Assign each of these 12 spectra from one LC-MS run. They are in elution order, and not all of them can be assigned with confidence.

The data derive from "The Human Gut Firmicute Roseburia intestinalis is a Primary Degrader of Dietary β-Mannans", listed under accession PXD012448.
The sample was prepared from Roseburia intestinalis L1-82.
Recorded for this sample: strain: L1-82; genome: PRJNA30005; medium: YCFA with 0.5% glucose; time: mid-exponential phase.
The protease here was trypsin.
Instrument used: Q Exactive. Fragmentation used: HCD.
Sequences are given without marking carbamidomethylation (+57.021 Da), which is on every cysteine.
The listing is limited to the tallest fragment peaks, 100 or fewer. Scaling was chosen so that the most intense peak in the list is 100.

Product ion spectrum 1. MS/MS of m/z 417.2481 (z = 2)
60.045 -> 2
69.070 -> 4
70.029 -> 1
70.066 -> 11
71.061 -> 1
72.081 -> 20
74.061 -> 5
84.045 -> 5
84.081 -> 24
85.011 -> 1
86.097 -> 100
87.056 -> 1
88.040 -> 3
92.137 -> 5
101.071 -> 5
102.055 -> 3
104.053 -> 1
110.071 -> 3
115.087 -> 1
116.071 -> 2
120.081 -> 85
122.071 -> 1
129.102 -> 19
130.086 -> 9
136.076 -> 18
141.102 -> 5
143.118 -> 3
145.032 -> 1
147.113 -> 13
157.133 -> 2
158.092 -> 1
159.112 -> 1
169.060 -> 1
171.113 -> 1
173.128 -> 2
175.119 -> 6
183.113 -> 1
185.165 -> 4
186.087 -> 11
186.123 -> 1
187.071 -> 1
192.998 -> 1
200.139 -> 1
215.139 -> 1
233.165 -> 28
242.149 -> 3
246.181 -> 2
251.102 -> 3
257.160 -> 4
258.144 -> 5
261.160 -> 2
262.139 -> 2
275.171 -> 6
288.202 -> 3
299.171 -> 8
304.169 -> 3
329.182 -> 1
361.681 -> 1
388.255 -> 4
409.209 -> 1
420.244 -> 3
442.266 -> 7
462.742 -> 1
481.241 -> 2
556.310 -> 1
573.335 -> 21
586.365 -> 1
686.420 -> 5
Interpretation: FLGQIQK
How sure: 85%
Other candidates: something unlisted - 15%
Formula: C39H64N10O10
Mass error: +1.1 ppm
Explained intensity: 72%
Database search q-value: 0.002
Neutral mass: 832.482 Da
Stretches of unproven order: G3-Q4
What each peak is: y1 = 147.11, y2 = 275.17, y3 = 388.26, y5 = 573.34, y6 = 686.42, b2 = 261.16, y1-H2O = 129.10, y1-NH3 = 130.09, y2-H2O = 257.16, y2-NH3 = 258.14, y5-NH3 = 556.31, a2 = 233.17, int. LG-CO = 143.12, int. GQ-CO = 158.09, int. LG = 171.11, int. GQ = 186.09, int. QI = 242.15, int. LGQ = 299.17, Q-NH3 immonium = 84.05, K-NH3 immonium = 84.08, L/I immonium = 86.10, Q immonium = 101.07, F immonium = 120.08

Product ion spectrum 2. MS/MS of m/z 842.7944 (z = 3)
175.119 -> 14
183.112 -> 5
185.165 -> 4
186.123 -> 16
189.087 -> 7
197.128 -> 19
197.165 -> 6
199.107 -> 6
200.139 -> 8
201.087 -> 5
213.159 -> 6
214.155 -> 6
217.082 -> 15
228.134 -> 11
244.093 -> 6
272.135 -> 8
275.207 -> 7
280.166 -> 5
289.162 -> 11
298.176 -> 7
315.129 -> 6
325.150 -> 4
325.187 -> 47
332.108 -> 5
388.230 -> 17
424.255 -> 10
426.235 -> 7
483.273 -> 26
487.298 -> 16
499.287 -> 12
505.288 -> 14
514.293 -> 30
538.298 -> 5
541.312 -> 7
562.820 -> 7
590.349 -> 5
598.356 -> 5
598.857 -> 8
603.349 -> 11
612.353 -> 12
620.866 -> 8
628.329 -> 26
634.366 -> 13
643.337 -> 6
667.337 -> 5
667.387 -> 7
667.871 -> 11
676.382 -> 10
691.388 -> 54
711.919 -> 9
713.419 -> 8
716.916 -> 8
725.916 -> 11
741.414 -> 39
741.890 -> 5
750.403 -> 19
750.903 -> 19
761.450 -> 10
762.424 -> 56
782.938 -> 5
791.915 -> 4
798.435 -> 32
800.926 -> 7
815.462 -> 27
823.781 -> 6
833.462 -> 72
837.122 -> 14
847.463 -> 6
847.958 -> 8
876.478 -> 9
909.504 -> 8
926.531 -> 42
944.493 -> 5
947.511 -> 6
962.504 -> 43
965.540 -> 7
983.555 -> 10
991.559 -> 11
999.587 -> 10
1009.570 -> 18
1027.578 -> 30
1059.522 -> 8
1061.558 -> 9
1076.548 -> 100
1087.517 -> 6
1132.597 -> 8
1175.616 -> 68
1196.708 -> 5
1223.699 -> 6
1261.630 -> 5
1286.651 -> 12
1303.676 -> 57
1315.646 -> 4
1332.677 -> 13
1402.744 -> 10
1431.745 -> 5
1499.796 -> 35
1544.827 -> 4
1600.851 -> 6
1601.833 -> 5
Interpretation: NPLSVKTSVAYQALQKIAEFYR
How sure: 30%
Other candidates: something unlisted - 70%
Neutral mass: 2525.361 Da
What each peak is: y1 = 175.12, y16(2+) = 944.49, b3 = 325.19, b9 = 926.53, b10(2+) = 499.29, b15 = 1600.85, y13-H2O(2+) = 791.92, b9-NH3 = 909.50, prec-NH3(3+) = 837.12
Looks chimeric with: TDDDGNTYVLVAEANADGSATAVKK, 3+, precursor 842.40. Ions: b2 = 217.08, y2 = 275.21, b3 = 332.11, y8 = 761.45, y9 = 876.48, y10 = 947.51, y11 = 1061.56, y12 = 1132.60, y13 = 1261.63, y14 = 1332.68, y15 = 1431.75, y16 = 1544.83

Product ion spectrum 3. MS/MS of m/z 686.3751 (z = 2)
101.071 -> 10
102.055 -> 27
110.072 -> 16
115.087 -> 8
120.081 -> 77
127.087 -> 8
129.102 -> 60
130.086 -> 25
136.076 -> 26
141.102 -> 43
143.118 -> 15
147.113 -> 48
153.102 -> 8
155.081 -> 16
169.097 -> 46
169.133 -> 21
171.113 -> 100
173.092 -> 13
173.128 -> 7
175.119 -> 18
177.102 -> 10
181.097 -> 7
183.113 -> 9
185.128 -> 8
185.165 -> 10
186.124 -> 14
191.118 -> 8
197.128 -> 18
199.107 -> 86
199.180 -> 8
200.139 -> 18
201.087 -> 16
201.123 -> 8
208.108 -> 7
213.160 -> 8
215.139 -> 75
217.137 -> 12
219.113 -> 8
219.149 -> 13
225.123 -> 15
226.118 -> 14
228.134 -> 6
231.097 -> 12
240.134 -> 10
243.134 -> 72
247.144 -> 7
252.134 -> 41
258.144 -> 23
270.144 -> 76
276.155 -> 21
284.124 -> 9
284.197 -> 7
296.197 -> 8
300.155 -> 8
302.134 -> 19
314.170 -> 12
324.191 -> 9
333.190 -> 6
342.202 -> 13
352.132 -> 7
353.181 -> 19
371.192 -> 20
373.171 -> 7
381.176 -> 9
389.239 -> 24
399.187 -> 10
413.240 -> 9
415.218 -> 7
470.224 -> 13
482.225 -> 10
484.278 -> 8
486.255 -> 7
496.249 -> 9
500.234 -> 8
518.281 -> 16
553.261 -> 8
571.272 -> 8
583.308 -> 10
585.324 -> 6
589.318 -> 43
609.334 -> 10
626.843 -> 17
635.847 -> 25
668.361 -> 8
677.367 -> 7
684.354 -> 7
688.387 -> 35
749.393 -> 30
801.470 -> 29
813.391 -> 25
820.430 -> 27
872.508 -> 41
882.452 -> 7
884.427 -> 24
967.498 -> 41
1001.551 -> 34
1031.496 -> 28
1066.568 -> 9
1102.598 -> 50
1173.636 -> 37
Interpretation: no reliable match
Neutral mass: 1370.736 Da

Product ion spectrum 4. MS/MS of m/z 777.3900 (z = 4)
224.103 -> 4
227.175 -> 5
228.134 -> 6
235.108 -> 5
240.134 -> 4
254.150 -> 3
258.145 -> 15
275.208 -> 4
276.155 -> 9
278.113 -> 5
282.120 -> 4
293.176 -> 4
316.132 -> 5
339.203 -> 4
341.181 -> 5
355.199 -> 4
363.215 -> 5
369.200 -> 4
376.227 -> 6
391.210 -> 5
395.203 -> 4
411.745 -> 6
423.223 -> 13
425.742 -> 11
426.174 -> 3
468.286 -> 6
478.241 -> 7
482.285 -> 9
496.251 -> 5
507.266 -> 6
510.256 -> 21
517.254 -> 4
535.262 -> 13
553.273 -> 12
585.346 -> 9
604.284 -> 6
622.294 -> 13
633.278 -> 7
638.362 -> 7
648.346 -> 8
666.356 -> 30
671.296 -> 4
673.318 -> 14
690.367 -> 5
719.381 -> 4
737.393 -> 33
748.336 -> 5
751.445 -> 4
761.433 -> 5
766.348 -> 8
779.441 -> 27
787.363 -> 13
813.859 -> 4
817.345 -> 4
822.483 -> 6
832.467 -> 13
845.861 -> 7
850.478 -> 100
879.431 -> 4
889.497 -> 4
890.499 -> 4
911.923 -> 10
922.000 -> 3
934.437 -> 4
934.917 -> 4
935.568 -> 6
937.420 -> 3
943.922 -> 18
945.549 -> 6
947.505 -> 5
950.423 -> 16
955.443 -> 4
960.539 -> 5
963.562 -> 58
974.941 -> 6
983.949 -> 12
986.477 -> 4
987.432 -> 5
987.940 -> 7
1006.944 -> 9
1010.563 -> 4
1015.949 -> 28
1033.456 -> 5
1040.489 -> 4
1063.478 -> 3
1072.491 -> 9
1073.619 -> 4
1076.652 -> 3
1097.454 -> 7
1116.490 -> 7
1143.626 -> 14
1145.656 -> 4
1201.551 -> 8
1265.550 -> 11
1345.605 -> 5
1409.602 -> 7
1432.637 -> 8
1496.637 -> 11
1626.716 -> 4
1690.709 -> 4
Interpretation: ISGHTGLLALIGSPVGHSGSPAM[+15.9949]YNYSFEK
How sure: 80%
Other candidates: ISGHTGLLALIGSPVGHSGSPSMYNYSFEK - 20%
The fragments do not clearly separate these candidates.
Neutral mass: 3105.531 Da
What each peak is (best match): y2 = 276.16, y3 = 423.22, y4 = 510.26, y5 = 673.32, y6 = 787.36, y7 = 950.42, y8 = 1097.45, y10 = 1265.55, y10(2+) = 633.28, y12 = 1409.60, y13 = 1496.64, y14(2+) = 817.35, y15 = 1690.71, y15(2+) = 845.86, y17(2+) = 943.92, y18(2+) = 987.43, y19(2+) = 1015.95, y20(2+) = 1072.49, b3 = 258.15, b4 = 395.20, b5 = 496.25, b6 = 553.27, b7 = 666.36, b8 = 779.44, b9 = 850.48, b9(2+) = 425.74, b10 = 963.56, b10(2+) = 482.29, b11 = 1076.65, y8-CH4SO = 1033.46, y10-CH4SO = 1201.55, y12-CH4SO = 1345.61, y13-CH4SO = 1432.64, y15-CH4SO = 1626.72, y15-CH4SO(2+) = 813.86, y17-CH4SO(2+) = 911.92, y17-H2O(2+) = 934.92, y18-CH4SO(2+) = 955.44, y19-CH4SO(2+) = 983.95, y19-H2O(2+) = 1006.94, y20-CH4SO(2+) = 1040.49, y20-H2O(2+) = 1063.48, b3-H2O = 240.13, b5-H2O = 478.24, b6-H2O = 535.26, b7-H2O = 648.35, b8-H2O = 761.43, b9-H2O = 832.47, b10-H2O = 945.55, a7 = 638.36, a8 = 751.45, a9 = 822.48, a10 = 935.57, int. LL = 227.18, int. SF = 235.11, int. PVG = 254.15, int. YN = 278.11, int. SGH = 282.12, int. PAM[+15.9949] = 316.13, int. GSPV = 341.18, int. IGSP = 355.20, int. PVGH = 391.21, y18(2+) 13C = 987.94

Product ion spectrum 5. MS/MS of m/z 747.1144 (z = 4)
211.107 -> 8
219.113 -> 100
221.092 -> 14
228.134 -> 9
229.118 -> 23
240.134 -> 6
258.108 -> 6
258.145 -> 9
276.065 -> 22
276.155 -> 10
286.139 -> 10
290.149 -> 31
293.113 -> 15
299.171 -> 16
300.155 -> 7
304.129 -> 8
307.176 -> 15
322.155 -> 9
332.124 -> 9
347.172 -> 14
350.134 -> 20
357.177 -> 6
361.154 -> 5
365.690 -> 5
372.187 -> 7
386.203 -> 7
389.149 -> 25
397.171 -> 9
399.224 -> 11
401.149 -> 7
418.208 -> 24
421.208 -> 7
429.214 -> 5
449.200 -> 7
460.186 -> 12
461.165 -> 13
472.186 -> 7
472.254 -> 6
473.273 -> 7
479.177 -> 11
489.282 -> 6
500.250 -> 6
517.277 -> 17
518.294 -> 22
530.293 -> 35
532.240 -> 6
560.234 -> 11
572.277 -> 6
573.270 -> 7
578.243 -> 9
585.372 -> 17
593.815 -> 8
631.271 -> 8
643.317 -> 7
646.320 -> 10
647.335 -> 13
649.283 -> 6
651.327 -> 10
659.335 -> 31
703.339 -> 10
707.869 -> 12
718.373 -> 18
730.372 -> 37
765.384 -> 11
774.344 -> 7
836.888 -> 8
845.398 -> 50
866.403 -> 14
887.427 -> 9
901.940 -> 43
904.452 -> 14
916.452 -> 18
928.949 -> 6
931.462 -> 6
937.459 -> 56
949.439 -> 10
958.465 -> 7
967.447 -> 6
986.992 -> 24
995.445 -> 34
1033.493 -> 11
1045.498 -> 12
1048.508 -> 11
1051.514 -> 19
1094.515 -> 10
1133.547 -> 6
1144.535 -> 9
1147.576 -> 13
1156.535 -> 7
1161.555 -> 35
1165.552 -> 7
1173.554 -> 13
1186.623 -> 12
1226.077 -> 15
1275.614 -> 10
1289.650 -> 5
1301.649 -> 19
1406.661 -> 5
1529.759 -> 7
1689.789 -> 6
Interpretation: none found
Neutral mass: 2984.428 Da

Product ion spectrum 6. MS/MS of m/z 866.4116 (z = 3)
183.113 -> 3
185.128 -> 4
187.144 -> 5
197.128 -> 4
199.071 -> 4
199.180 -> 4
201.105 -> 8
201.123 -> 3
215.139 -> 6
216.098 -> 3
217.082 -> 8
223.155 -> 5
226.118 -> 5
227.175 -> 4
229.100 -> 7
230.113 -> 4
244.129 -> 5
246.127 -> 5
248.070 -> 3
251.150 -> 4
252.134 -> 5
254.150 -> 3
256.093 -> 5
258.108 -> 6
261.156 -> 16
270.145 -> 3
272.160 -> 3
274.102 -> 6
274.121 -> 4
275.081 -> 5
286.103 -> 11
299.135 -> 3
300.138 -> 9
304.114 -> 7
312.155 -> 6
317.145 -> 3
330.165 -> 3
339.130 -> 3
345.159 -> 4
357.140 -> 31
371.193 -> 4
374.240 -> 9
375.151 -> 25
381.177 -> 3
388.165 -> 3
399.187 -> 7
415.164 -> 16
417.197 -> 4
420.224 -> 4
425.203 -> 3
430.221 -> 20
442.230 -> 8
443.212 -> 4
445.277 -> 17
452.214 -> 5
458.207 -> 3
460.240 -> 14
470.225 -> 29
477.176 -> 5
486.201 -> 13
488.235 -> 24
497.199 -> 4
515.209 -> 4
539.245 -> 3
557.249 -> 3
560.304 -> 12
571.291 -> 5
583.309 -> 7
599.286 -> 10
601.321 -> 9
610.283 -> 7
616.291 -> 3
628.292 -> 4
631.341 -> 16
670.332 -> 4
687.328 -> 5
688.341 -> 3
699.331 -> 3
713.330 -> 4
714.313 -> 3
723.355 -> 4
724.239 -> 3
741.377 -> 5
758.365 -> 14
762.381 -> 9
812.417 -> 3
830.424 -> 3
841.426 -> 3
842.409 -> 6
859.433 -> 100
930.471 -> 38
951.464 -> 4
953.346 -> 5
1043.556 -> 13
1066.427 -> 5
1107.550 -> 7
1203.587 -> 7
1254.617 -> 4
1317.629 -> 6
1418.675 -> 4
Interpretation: unknown
Neutral mass: 2596.213 Da
Seems to contain ions of: ASDTIISAASCTTNCLAPMADALNK, 3+, precursor 866.08. Ions: y2 = 261.16, b3 = 274.10, y3 = 374.24, b4 = 375.15, y4 = 445.28, b5 = 488.24, y5 = 560.30, b6 = 601.32, y6 = 631.34, y7 = 762.38, b9 = 830.42, y8 = 859.43, y9 = 930.47, y10 = 1043.56, y11 = 1203.59, y12 = 1317.63, y13 = 1418.68

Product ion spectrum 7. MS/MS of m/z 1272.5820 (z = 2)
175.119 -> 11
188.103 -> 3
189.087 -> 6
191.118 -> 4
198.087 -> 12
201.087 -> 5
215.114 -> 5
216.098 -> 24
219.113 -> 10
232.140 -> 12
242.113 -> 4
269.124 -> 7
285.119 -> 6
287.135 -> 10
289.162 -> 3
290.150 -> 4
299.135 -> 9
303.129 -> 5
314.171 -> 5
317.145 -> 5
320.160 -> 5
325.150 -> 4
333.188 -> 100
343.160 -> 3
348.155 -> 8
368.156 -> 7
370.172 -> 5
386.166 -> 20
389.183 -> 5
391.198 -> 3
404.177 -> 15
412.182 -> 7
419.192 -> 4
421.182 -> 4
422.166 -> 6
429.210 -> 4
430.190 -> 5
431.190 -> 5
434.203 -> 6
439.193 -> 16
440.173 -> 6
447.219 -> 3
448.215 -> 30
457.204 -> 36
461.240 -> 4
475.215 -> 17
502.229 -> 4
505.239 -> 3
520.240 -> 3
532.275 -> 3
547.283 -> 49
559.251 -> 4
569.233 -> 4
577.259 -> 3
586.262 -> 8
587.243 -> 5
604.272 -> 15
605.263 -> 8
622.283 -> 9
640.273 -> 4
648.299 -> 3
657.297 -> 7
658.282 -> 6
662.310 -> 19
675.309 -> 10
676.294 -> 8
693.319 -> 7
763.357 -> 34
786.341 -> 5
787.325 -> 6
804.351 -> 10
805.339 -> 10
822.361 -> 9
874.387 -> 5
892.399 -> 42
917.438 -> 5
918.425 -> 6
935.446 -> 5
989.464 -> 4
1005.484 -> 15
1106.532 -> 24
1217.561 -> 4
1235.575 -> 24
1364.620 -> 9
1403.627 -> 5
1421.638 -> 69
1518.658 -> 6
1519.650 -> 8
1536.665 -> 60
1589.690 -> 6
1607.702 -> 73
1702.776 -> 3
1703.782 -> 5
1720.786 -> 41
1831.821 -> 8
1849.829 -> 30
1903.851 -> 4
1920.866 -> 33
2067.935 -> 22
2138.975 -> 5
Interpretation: NDLIRTM[+15.9949]GECRDVTDQYQTGR
How sure: 55%
Other candidates: something unlisted - 45%
Neutral mass: 2543.149 Da
What each peak is: y1 = 175.12, y2 = 232.14, y3 = 333.19, y4 = 461.24, b3 = 343.16, b16 = 1920.87, y2-NH3 = 215.11, b3-H2O = 325.15

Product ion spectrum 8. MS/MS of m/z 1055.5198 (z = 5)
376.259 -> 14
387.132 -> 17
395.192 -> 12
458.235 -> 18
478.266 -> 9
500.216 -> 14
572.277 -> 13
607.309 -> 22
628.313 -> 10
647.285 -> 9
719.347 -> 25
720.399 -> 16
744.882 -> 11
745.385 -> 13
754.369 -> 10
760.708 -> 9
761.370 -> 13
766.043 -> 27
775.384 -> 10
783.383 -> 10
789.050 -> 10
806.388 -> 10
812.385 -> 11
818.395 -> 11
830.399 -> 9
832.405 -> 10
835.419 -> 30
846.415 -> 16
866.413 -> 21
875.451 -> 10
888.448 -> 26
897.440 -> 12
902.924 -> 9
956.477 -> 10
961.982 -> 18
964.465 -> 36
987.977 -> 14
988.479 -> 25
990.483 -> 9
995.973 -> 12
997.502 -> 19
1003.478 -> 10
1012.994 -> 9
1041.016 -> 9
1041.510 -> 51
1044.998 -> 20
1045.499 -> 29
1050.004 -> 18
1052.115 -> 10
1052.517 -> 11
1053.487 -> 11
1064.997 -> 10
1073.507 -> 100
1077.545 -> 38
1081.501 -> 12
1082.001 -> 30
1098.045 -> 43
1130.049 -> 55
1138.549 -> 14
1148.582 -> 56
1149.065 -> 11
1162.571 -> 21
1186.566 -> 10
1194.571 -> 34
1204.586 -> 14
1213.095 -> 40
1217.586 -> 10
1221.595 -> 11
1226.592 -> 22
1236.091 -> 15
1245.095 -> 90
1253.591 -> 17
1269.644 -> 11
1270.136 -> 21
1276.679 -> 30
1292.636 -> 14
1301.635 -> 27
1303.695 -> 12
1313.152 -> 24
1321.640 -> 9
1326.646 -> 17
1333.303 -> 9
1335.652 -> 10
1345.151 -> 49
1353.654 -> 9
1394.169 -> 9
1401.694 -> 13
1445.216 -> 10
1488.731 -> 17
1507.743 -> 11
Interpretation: unidentified
Neutral mass: 5272.563 Da

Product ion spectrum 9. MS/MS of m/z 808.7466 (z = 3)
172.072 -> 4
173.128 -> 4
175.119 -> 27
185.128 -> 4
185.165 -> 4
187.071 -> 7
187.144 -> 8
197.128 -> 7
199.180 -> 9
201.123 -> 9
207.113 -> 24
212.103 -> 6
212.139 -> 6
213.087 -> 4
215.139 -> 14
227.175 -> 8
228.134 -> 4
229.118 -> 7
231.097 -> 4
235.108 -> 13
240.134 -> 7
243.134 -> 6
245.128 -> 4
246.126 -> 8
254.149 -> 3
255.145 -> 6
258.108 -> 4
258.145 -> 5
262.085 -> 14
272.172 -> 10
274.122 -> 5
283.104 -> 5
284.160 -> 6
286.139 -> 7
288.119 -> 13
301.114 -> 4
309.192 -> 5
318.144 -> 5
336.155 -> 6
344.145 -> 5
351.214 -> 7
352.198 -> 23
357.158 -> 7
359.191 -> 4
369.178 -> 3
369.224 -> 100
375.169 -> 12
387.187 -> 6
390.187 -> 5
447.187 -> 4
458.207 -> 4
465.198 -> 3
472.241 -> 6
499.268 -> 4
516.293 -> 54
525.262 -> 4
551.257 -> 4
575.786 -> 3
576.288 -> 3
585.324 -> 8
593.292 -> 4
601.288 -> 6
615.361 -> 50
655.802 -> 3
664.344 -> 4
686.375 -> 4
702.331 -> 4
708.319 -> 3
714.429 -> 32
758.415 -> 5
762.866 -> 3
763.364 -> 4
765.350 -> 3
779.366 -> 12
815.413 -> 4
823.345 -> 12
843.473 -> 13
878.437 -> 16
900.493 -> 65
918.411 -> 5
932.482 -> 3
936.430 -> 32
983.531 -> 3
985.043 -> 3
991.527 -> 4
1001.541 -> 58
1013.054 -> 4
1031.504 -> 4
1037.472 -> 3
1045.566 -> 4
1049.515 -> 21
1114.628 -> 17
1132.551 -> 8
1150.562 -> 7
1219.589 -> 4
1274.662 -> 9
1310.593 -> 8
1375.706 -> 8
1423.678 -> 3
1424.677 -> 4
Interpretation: not identified
Neutral mass: 2423.218 Da

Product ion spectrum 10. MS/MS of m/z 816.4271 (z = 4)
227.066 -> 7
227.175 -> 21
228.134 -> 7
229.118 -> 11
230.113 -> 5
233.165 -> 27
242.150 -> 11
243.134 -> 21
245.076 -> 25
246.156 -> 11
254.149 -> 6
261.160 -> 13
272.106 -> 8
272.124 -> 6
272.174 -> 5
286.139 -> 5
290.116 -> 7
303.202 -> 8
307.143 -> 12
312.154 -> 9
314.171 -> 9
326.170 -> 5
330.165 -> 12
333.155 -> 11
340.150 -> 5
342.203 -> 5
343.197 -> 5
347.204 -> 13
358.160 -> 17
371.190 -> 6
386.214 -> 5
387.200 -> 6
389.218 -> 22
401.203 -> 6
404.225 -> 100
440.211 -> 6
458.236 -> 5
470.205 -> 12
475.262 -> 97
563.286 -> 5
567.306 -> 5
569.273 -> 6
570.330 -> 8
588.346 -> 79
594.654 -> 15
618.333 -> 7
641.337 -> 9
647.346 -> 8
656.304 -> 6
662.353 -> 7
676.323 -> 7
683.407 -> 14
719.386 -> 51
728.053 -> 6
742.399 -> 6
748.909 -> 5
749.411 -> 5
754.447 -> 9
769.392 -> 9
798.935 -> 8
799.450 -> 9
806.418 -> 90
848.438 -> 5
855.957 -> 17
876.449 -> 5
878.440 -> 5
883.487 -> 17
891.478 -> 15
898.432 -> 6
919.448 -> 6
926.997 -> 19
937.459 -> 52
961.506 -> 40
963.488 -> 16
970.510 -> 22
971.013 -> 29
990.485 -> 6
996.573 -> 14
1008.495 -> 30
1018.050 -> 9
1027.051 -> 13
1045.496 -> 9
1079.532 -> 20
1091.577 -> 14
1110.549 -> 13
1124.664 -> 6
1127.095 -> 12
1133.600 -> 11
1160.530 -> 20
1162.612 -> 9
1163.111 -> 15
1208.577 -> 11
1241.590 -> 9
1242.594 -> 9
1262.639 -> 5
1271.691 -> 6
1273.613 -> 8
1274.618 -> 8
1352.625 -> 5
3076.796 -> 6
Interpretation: no reliable match
Neutral mass: 3261.679 Da
Seems to contain ions of: AKLQEIAELKM[+15.9949]PDLNAASLEAAMSMIAGTAR, 4+, precursor 815.93. Ions: y2 = 246.16, y3 = 347.20, y4 = 404.23, y5 = 475.26, y6 = 588.35, b6 = 683.41, y7 = 719.39, b7 = 754.45, y8 = 806.42, b8 = 883.49, y9 = 937.46, b9 = 996.57, y10 = 1008.50, y11 = 1079.53, b10 = 1124.66, y12 = 1208.58

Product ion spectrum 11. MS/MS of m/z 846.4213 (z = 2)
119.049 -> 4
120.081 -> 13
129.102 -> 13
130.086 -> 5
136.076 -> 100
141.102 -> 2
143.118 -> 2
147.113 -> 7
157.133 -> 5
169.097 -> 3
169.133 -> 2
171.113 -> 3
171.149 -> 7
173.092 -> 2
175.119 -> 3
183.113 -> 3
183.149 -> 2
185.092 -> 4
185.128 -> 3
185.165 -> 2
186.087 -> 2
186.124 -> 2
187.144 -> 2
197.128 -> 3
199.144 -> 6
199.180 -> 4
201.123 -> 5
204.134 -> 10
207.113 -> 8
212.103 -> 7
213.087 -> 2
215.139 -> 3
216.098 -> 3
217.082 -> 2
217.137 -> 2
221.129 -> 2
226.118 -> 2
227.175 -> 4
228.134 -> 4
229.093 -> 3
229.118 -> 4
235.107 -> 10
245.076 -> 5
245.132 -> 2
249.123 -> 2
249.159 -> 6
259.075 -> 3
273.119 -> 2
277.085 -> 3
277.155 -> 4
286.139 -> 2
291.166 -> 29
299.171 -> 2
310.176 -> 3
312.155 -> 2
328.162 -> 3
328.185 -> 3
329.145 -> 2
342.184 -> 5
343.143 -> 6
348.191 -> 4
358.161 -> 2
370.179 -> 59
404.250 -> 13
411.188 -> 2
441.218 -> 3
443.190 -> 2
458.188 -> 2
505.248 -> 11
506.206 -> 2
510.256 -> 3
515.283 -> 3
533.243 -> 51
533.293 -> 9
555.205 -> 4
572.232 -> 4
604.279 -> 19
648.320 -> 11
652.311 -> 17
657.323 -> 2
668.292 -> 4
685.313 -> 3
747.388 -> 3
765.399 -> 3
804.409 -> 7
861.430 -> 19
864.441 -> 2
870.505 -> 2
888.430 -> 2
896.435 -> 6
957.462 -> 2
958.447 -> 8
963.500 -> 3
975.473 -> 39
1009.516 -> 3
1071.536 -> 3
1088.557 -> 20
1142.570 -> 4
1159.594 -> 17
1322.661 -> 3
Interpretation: not identified
Neutral mass: 1690.828 Da

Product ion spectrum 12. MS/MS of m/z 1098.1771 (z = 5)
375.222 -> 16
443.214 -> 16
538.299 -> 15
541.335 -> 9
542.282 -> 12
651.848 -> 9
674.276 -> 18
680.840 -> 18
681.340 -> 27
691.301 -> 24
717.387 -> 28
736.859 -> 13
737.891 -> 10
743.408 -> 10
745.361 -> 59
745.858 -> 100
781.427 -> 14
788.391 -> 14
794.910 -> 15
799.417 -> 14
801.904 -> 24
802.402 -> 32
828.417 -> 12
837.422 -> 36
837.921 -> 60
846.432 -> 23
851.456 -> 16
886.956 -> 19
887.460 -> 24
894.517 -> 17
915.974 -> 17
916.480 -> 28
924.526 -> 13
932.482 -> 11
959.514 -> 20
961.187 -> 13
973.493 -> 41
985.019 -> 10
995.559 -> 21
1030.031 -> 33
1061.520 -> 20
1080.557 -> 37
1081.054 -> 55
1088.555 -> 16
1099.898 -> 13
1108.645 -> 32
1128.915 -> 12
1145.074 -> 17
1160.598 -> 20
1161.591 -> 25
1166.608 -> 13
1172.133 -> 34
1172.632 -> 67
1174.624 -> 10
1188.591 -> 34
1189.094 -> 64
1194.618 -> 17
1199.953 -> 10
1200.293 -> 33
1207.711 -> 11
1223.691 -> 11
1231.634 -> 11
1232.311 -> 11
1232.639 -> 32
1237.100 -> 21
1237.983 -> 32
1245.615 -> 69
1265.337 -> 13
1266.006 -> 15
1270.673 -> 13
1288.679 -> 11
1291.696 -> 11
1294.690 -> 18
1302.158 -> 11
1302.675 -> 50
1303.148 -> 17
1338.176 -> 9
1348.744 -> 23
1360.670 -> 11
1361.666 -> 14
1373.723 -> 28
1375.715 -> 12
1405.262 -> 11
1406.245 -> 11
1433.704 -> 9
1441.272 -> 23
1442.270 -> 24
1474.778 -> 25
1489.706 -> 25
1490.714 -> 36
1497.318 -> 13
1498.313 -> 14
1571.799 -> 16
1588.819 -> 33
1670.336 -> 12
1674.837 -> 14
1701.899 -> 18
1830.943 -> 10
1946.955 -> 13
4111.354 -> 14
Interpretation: no confident match
Neutral mass: 5485.849 Da